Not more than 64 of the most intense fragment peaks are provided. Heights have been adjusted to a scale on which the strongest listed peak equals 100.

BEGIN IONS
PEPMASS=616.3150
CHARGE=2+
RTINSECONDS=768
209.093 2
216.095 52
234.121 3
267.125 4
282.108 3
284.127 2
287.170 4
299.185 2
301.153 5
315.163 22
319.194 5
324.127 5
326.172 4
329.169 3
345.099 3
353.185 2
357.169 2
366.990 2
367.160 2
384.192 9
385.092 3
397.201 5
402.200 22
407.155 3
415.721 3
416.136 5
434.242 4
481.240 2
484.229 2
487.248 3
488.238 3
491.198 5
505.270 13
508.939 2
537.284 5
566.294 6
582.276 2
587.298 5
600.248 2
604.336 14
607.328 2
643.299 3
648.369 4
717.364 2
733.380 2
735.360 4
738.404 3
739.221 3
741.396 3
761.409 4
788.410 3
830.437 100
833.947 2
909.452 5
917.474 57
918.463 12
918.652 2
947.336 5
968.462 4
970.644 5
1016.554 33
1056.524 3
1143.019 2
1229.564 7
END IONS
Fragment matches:
| m/z | ion |
|---|---|
| 434.24 | y4 |
| 505.27 | y5 |
| 604.34 | y6 |
| 733.38 | y7 |
| 830.44 | y8 |
| 415.72 | y8 2+ |
| 917.47 | y9 |
| 1016.55 | y10 |
| 216.10 | b2 |
| 315.16 | b3 |
| 402.20 | b4 |
| 488.24 | y5-NH3 |
| 384.19 | b4-H2O |
| 481.24 | b5-H2O |
| 287.17 | a3 |
| 326.17 | internal PEV |
Putative IDs:
1. TNVSPEVAASTR 0.99
Calculated mass: 1230.6204 Da; Share of listed intensity explained: 67%; Backbone bonds with an ion: 7 of 11

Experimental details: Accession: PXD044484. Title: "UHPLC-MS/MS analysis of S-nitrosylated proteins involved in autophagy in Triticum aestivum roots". Sample origin: Triticum aestivum. Proteins were cut into peptides with trypsin. The measurements were made on timsTOF Pro 2.